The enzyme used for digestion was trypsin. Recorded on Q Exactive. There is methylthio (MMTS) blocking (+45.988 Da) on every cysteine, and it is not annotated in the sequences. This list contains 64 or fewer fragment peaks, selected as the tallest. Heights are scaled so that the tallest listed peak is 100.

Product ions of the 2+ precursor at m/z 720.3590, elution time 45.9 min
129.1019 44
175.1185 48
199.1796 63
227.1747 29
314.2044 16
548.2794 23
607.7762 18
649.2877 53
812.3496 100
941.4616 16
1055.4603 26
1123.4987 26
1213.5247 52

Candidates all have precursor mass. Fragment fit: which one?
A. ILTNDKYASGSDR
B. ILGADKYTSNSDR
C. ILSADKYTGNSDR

The answer is C, ILSADKYTGNSDR.

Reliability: 0.99
Peaks accounted for: 175.1185 (y1 +R), 649.2877 (y6), 812.3496 (y7 +Y), 1055.4603 (y9 +DK), 1213.5247 (y11 +SA), 227.1747 (b2 +IL), 314.2044 (b3 +S), 199.1796 (a2)